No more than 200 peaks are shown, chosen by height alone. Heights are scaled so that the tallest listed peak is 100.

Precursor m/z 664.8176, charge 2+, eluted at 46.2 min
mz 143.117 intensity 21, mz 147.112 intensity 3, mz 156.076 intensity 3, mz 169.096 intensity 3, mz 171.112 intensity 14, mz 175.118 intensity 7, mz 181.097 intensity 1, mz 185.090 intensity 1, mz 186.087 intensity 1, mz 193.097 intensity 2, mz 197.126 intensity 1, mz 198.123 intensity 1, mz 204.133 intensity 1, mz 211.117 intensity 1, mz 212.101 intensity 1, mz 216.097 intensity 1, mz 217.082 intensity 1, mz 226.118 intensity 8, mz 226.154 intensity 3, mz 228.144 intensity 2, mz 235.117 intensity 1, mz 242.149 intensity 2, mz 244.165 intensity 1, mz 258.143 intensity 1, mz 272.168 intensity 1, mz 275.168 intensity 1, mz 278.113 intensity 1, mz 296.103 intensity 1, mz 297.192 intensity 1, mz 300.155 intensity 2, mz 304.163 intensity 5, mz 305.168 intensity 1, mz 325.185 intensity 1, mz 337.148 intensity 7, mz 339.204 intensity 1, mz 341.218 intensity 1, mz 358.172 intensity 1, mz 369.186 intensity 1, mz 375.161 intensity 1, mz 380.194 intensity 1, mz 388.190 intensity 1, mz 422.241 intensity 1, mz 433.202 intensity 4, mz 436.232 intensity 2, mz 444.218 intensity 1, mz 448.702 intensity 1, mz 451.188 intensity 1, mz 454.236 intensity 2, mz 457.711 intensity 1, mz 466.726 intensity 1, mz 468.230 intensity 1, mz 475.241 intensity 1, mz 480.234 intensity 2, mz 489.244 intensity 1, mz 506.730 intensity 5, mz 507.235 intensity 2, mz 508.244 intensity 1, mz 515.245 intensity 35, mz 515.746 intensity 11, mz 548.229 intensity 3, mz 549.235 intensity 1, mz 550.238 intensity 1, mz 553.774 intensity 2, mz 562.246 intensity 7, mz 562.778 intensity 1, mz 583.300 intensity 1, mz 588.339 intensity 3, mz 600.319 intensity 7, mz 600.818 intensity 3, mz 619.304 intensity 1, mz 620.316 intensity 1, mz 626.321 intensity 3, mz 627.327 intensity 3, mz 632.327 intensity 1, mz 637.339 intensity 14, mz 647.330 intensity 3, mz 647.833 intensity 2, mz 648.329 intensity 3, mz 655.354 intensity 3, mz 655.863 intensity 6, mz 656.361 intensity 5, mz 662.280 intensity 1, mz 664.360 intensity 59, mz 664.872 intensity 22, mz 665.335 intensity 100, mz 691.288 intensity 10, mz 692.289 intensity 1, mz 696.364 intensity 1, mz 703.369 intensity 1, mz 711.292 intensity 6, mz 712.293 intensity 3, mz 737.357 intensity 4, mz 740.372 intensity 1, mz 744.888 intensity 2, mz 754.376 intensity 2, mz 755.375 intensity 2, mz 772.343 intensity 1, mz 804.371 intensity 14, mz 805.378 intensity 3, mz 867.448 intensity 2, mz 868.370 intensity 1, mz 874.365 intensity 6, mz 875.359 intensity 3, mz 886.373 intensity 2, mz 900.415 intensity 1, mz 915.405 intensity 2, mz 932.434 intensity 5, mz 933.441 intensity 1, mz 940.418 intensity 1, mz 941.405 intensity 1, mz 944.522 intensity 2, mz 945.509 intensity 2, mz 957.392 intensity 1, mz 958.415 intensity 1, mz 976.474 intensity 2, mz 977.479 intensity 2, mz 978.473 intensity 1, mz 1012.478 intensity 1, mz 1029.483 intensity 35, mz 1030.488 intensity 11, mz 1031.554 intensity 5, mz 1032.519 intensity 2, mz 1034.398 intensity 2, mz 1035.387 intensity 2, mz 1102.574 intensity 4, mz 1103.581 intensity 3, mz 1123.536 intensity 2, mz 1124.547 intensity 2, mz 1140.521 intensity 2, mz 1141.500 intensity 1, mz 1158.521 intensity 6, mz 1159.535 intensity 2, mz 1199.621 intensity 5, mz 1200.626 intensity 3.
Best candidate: AVEPQLEEEER
Assignment confidence: very strong
Modified residues: none | Chemical formula: C55H89N15O23 | Cleavages seen: 9 of 10 | Protein match: Phospholipid transfer protein (Pltp, G3H8V4) | Species: Cricetulus griseus | Measured neutral mass: 1327.621 Da | Residues whose order the peaks leave open: A1-V2
Peak identities: 175.118 (y1); 304.163 (y2); 433.202 (y3); 562.246 (y4); 691.288 (y5); 804.371 (y6); 932.434 (y7); 1029.483 (y8); 515.245 (y8++); 1158.521 (y9); 171.112 (b2); 300.155 (b3); 915.405 (y7-NH3); 457.711 (y7-H2O++); 506.730 (y8-NH3++); 1140.521 (y9-H2O); 1141.500 (y9-NH3); 508.244 (b5-NH3); 143.117 (a2); 198.123 (int(PQ-CO)); 226.118 (int(PQ)); 242.149 (int(QL)); 339.204 (int(PQL)); 305.168 (y2 13C); 507.235 (y8-NH3++ 13C); 515.746 (y8++ 13C); 692.289 (y5 13C); 805.378 (y6 13C); 933.441 (y7 13C); 1030.488 (y8 13C)

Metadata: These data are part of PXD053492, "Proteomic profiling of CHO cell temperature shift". The sample originates from Cricetulus griseus. Recorded for this sample: strain: CHO-K1 (monoclonal antibody producing); material: cells; medium: SFM-II; treatment: temperature shift to 31 °C. The proteins had been digested by trypsin. Instrument and fragmentation method: Orbitrap Eclipse, HCD.